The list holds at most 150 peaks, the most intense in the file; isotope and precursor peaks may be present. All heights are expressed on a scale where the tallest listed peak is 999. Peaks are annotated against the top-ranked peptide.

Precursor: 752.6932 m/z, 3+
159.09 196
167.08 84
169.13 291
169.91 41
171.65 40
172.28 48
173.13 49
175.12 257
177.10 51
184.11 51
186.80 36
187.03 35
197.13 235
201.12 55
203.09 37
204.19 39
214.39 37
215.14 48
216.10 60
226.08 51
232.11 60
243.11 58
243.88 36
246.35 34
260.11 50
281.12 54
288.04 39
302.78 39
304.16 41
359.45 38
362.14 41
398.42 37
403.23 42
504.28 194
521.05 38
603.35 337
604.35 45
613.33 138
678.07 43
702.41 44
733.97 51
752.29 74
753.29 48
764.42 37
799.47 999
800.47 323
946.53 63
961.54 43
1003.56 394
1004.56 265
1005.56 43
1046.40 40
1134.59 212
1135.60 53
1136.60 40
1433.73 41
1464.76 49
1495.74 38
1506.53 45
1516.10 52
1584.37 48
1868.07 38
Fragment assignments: {"159.09": "imm(W)", "169.13": "int PV-CO", "173.13": "int VT-CO", "175.12": "y(1)", "197.13": "int PV", "201.12": "int VT", "216.10": "int TN", "232.11": "a(2)", "243.11": "int NQ", "260.11": "b(2)", "304.16": "y(2)", "403.23": "y(3)", "504.28": "y(4)", "603.35": "y(5)", "604.35": "y(5) M+1", "702.41": "y(6)", "799.47": "y(7)", "800.47": "y(7) M+1", "946.53": "y(8)", "1003.56": "y(9)", "1004.56": "y(9) M+1", "1005.56": "y(9) M+2", "1134.59": "y(10)", "1135.60": "y(10) M+1", "1136.60": "y(10) M+2"}
Sequences that fit:
1. QMMTTWTNQMGFPVVTVER: 99%
Molecular formula: C98H154N26O29S3
Intensity explained: 72%

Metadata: Enzyme used for proteolysis: trypsin. The spectra were recorded on Q Exactive.